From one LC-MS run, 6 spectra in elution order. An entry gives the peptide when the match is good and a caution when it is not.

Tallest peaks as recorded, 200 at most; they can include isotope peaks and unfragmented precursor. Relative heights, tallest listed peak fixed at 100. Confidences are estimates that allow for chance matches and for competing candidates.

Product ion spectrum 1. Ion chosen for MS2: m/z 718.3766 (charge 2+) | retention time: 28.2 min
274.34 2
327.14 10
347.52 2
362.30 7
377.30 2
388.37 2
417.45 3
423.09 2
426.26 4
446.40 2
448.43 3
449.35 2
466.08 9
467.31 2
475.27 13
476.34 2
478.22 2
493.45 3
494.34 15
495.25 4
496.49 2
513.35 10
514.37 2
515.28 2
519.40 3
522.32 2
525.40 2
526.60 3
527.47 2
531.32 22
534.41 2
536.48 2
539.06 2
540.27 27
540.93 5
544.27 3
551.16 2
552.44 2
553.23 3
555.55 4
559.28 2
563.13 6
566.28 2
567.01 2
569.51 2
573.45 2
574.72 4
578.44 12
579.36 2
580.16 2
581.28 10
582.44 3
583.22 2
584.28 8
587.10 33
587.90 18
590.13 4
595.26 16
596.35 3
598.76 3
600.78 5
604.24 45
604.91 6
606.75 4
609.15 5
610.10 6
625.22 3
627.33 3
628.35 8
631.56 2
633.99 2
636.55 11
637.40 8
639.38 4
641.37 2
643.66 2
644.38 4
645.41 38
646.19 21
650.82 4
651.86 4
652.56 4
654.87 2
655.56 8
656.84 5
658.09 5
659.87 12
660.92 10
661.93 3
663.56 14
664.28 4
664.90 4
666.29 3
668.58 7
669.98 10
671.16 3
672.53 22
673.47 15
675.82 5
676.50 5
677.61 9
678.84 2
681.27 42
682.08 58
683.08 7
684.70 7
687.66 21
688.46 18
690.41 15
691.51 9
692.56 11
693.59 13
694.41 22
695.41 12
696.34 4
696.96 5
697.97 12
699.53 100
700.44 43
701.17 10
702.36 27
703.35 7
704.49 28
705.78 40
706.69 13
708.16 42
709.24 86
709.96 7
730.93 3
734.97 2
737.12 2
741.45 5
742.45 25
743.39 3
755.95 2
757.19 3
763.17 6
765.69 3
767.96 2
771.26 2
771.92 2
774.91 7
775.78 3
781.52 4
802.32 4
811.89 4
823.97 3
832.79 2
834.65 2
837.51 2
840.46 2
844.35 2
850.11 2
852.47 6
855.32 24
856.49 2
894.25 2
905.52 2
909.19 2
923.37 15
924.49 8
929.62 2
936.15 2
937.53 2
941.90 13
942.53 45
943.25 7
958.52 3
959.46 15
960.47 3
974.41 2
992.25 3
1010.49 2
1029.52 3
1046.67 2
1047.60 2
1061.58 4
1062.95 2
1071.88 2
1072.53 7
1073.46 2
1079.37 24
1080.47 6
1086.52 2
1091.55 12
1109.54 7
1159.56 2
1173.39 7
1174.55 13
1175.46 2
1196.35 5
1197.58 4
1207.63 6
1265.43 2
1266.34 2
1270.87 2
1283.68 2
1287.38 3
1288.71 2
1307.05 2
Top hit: VEGAHSLSAASVSSK[Label:13C(6)]
Chance of being right: 99%
Precursor mass error: -1.6 ppm
Bond coverage: 11 of 14
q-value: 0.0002
Protein's organism: Mus musculus
Measured neutral mass: 1434.739 Da
Matched peaks: 709.24 prec-H2O++, 942.53 y10, 604.24 y13++, 540.27 y11++, 742.45 y8, 855.32 y9, 1079.37 y11, 694.41 b7, 923.37 b10, 494.34 b5, 695.41 b7 iso1, 1091.55 b12-H2O, 327.14 y3, 513.35 y5, 581.28 b6, 655.56 y7, 584.28 y6, 924.49 b10 iso1, 1109.54 b12, 1207.63 y13, 1080.47 y11 iso1, 852.47 b9, 781.52 b8, 1061.58 y11-H2O, 426.26 y4, 743.39 y8 iso1, 582.44 b6 iso1, 1010.49 b11, 514.37 y5 iso1, 856.49 y9 iso1, 1283.68 b14

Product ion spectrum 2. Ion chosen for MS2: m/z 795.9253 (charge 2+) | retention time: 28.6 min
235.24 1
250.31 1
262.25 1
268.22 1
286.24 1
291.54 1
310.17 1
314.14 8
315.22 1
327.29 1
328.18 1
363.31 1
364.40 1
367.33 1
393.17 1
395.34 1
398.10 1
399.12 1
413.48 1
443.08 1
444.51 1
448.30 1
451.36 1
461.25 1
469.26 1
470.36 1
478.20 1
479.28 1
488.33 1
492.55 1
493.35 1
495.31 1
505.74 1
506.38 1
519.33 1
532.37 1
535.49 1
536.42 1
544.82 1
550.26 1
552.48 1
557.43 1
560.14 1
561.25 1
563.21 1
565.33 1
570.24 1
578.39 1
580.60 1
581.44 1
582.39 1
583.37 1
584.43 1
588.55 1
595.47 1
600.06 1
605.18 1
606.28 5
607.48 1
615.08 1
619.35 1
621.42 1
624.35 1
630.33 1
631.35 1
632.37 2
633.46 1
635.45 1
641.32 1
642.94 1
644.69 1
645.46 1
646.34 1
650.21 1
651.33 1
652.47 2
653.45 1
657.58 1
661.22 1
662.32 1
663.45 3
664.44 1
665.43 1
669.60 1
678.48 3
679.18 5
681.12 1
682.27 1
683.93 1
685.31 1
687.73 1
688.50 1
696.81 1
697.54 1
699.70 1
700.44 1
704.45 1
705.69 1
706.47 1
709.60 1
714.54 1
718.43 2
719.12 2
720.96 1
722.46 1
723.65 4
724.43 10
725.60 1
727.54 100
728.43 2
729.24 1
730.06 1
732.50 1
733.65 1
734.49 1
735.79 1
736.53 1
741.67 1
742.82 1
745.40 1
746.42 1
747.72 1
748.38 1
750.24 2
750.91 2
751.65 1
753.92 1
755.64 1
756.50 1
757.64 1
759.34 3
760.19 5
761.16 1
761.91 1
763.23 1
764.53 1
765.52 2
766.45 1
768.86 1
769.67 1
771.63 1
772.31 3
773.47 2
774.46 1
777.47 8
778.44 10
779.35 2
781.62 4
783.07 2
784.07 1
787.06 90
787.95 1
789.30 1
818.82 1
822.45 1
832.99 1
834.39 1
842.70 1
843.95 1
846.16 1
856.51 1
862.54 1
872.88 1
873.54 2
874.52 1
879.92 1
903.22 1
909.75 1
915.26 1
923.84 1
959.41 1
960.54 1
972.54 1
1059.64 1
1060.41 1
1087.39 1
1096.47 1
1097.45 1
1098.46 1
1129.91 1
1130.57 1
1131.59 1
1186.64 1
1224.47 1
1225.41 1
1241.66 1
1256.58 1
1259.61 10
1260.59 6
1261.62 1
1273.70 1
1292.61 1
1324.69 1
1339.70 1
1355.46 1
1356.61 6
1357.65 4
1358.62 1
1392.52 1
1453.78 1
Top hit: HPPEASVQIHQVSR[Label:13C(6)]
Chance of being right: 80%
Measured neutral mass: 1589.836 Da
Matched peaks: 727.54 y13++, 787.06 prec-H2O++, 1259.61 y11, 314.14 b3-H2O, 1260.59 y11 iso1, 1356.61 y12, 679.18 y12++, 1357.65 y12 iso1, 632.37 y5, 718.43 b7, 633.46 y5 iso1

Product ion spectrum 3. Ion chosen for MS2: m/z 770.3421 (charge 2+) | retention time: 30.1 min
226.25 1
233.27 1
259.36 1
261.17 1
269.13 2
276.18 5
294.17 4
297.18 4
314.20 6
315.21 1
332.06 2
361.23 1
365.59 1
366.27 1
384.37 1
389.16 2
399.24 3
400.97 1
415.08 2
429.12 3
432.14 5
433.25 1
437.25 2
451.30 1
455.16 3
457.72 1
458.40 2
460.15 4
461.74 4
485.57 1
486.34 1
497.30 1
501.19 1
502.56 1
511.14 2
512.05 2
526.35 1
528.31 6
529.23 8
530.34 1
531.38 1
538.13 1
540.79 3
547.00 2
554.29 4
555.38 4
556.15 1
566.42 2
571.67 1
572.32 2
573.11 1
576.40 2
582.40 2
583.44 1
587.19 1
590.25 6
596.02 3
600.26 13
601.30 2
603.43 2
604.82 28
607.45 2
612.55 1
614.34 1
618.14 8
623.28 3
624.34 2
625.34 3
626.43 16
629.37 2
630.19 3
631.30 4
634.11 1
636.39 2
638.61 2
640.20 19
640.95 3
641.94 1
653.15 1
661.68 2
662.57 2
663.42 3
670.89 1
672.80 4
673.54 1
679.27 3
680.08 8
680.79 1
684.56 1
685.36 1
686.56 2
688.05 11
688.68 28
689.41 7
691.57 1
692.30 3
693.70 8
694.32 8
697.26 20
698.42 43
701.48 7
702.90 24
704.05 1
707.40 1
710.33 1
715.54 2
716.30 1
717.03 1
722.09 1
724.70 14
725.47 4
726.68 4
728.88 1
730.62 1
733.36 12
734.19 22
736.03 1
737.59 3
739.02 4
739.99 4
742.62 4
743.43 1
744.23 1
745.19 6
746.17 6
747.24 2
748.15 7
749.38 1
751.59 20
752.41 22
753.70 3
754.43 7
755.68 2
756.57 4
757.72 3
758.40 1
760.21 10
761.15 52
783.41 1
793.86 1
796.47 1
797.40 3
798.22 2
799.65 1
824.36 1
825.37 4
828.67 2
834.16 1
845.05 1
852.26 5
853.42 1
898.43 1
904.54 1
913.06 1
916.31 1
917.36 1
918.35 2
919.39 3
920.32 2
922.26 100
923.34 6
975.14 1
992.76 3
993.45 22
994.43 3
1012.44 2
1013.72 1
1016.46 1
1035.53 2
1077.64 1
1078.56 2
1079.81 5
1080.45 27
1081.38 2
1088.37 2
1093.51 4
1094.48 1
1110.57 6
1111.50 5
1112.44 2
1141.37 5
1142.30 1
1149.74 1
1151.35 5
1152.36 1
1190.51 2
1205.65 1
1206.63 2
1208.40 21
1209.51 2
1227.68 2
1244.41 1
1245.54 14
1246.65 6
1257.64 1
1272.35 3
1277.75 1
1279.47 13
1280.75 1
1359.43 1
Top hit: YPAGASAPHC[Carbamidomethyl]EMSR[Label:13C(6)]
Chance of being right: 99%
Precursor mass error: -0.3 ppm
Bond coverage: 12 of 13
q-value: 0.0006
Protein's organism: Mus musculus
Measured neutral mass: 1538.670 Da
Matched peaks: 922.26 y7, 761.15 prec-H2O++, 604.82 y11++, 688.68 y13++, 1080.45 y9, 993.45 y8, 1208.40 y11, 697.26 b8-H2O, 640.20 y12++, 1279.47 y12, 600.26 b7-H2O, 688.05 y5, 618.14 b7, 529.23 b6-H2O, 528.31 y4, 923.34 y7 iso1, 314.20 b3-H2O, 1151.35 y10, 1141.37 b11, 852.26 b9, 432.14 a5, 460.15 b5, 825.37 y6, 399.24 y3, 1272.35 b12, 1012.44 b10, 389.16 b4, 332.06 b3, 1081.38 y9 iso1, 1209.51 y11 iso1, 601.30 b7-H2O iso1, 1152.36 y10 iso1, 530.34 b6-H2O iso1, 853.42 b9 iso1, 1142.30 b11 iso1

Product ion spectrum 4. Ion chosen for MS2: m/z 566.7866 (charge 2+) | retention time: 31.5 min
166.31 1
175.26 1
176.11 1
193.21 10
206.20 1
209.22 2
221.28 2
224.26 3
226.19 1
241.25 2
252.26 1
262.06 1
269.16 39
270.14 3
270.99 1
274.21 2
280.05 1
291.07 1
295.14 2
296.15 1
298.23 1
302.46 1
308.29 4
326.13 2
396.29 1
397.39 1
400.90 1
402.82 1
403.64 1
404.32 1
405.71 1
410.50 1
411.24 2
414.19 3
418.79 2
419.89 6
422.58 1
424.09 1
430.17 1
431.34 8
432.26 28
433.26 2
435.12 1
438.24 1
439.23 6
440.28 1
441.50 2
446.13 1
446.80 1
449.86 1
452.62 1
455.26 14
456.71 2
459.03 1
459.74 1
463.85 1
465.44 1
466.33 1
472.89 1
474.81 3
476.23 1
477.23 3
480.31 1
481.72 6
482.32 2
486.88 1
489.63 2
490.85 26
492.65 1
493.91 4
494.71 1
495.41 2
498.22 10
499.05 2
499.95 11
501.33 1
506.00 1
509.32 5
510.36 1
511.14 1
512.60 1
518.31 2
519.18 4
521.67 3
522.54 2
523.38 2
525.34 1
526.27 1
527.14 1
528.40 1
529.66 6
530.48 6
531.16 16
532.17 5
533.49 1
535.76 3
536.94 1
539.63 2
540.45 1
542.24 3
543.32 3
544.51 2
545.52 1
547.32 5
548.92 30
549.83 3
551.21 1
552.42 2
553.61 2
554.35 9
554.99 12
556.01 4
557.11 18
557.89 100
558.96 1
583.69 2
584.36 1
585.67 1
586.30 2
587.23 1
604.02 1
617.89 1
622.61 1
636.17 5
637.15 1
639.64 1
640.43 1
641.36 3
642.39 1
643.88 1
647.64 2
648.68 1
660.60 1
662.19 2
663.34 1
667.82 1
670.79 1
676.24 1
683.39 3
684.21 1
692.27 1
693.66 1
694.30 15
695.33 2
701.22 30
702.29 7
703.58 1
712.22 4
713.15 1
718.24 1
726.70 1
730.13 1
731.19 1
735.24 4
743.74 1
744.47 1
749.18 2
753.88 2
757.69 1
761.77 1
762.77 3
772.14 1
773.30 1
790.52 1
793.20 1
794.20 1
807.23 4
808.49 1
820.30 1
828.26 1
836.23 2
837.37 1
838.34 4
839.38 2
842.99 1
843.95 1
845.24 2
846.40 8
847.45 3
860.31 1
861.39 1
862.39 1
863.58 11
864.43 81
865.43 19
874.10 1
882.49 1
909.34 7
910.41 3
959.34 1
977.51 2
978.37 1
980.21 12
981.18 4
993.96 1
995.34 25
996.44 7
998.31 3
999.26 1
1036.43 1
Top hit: HMGLFDHAAK[Label:13C(6)]
Chance of being right: 99%
Precursor mass error: -0.4 ppm
Bond coverage: 8 of 9
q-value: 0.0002
Protein's organism: Mus musculus
Measured neutral mass: 1131.559 Da
Matched peaks: 557.89 prec-H2O++, 864.43 y8, 269.16 b2, 701.22 b6, 432.26 y4, 490.85 b9++, 995.34 y9, 865.43 y8 iso1, 694.30 y6, 455.26 b8++, 498.22 y9++, 846.40 y8-H2O, 702.29 b6 iso1, 996.44 y9 iso1, 909.34 b8, 439.23 b4, 547.32 y5, 838.34 b7, 414.19 y4-H2O, 910.41 b8 iso1, 224.26 y2, 433.26 y4 iso1, 295.14 y3, 586.30 b5, 695.33 y6 iso1, 839.38 b7 iso1, 440.28 b4 iso1, 587.23 b5 iso1

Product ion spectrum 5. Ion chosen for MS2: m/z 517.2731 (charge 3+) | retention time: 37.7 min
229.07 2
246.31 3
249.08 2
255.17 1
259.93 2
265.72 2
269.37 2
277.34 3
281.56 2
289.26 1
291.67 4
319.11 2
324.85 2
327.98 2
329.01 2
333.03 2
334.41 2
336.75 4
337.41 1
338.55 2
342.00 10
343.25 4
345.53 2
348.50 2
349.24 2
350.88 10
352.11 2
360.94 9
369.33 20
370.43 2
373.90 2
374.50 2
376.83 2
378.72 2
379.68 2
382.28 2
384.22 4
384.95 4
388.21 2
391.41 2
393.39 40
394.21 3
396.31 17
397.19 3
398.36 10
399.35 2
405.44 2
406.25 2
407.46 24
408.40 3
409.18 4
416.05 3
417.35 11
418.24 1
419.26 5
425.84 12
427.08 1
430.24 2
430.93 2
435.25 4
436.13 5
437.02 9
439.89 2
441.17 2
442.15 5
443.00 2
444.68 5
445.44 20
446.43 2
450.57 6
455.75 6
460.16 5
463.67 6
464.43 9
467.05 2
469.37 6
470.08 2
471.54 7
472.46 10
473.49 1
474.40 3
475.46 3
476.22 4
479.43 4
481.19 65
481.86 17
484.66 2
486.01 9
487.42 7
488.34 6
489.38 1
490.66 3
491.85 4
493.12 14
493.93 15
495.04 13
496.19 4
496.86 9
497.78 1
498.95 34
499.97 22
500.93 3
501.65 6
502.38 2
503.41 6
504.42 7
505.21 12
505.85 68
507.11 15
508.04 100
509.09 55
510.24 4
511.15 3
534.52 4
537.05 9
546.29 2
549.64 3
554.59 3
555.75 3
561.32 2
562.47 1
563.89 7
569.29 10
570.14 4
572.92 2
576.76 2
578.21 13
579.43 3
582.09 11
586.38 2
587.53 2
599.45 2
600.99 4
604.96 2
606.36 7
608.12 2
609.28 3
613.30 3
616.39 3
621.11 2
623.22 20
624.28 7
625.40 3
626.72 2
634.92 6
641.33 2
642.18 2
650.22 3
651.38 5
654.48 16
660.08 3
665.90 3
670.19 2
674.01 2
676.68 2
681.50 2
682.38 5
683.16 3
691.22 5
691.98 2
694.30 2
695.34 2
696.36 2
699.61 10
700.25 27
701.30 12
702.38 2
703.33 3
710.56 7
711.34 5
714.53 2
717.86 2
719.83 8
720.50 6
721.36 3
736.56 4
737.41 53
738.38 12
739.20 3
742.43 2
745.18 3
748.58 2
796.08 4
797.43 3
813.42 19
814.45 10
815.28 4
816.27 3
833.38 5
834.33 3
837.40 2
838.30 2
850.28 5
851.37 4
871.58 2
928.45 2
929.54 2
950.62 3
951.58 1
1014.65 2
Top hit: ANHTIYINNLNEK[Label:13C(6)]
Chance of being right: 99%
Precursor mass error: -1.1 ppm
Bond coverage: 6 of 12
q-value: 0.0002
Protein's organism: Mus musculus
Measured neutral mass: 1548.797 Da
Matched peaks: 737.41 y6, 700.25 b6, 407.46 b7++, 623.22 y5, 369.33 y6++, 813.42 b7, 396.31 y3, 507.11 y8++, 578.21 b10++, 738.38 y6 iso1, 425.84 y7++, 701.30 b6 iso1, 398.36 b7-H2O++, 699.61 b12++, 814.45 b7 iso1, 350.88 b6++, 464.43 b8++, 537.05 b5, 624.28 y5 iso1, 397.19 y3 iso1

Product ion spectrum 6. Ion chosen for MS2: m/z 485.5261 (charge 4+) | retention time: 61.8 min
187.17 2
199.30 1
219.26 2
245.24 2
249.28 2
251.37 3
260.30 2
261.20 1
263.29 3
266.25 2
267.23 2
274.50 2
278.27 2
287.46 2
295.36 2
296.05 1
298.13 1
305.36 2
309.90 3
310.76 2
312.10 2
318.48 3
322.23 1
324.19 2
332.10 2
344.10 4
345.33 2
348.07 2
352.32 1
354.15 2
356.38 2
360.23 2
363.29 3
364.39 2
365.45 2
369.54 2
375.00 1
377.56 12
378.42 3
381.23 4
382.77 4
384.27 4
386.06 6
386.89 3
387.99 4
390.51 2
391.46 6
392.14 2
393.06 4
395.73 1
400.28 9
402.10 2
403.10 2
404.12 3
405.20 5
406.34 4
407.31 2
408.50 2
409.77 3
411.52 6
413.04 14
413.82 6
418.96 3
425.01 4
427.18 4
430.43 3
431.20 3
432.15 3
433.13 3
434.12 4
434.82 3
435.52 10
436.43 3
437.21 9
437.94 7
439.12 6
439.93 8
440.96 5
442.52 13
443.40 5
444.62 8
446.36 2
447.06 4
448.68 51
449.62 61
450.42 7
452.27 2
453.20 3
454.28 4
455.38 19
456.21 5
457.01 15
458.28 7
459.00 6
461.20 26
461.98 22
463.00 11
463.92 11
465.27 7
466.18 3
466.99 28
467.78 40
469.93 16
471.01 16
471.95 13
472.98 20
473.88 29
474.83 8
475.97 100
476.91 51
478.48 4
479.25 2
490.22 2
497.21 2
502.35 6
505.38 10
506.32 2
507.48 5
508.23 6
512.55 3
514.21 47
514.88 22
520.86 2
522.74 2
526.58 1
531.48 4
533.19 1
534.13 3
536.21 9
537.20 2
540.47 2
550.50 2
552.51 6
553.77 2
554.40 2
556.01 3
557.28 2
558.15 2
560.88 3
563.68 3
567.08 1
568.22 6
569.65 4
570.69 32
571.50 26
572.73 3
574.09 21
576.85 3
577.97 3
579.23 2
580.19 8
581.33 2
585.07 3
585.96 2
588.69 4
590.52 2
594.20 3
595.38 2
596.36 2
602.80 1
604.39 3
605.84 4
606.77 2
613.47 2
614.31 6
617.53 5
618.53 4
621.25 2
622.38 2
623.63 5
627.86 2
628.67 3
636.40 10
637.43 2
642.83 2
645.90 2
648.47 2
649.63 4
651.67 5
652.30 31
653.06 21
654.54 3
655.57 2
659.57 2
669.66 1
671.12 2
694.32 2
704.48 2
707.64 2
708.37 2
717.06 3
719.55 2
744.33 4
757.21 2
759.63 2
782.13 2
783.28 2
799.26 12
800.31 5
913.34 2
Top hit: ALHGEQYLELYK[Label:13C(6)]PLPR[Label:13C(6)]
Chance of being right: 95%
Precursor mass error: -0.7 ppm
Bond coverage: 5 of 15
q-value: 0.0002
Protein's organism: Mus musculus
Measured neutral mass: 1938.075 Da
Matched peaks: 514.21 y8++, 570.69 y9++, 652.30 y10++, 457.01 b8++, 799.26 b7, 636.40 b6, 505.38 y8-H2O++, 435.52 y10+++, 400.28 b7++, 508.23 b5, 800.31 b7 iso1, 278.27 y2, 637.43 b6 iso1

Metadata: Sampled organism(s): Mus musculus. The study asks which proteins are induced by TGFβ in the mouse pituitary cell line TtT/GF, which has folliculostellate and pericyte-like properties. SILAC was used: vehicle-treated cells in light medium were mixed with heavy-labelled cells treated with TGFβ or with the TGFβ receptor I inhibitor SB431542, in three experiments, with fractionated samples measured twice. Experimental condition: strain: TtT/GF; material: cultured cells; silac mix: vehicle (light) and TGFβ (heavy); fraction: fraction 15. The proteins underwent trypsin digestion. For these measurements the instrument was LTQ Orbitrap. Expect fragment mass errors of up to 0.5 m/z.